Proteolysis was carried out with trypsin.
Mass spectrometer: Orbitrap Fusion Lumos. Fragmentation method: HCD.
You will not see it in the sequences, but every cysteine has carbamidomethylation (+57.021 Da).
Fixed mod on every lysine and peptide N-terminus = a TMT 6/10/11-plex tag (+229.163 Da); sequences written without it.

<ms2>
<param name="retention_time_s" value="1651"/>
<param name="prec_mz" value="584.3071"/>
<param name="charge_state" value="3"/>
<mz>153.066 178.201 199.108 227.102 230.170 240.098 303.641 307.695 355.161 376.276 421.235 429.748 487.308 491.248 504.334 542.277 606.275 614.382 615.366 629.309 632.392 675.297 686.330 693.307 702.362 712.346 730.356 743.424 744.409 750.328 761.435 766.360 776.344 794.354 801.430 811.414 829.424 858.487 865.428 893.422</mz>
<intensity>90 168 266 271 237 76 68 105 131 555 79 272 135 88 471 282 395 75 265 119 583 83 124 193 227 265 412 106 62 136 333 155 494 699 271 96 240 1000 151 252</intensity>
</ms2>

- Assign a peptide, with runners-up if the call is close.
  GM(+15.99)GDSTVPEQQK
How sure: 99%

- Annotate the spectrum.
  199.108 -> internal-PE-CO | 227.102 -> internal-PE | 230.170 -> cleaved tag | 355.161 -> internal-PEQ | 376.276 -> y1 | 421.235 -> y5-NH3++ | 429.748 -> y5++ | 487.308 -> y2-NH3 | 491.248 -> b3 | 504.334 -> y2 | 542.277 -> b4-CH4SO | 606.275 -> b4 | 614.382 -> y3-H2O | 615.366 -> y3-NH3 | 629.309 -> b5-CH4SO | 632.392 -> y3 | 675.297 -> b5-H2O | 693.307 -> b5 | 730.356 -> b6-CH4SO | 743.424 -> y4-H2O | 744.409 -> y4-NH3 | 761.435 -> y4 | 766.360 -> a6 | 776.344 -> b6-H2O | 794.354 -> b6 | 829.424 -> b7-CH4SO | 858.487 -> y5 | 865.428 -> a7 | 893.422 -> b7

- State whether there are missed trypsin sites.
  No site was missed.

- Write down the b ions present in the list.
  b3, b4, b5, b6 and b7.

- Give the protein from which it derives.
  Carnitine O-acetyltransferase (Crat, P47934), residues 481 to 492.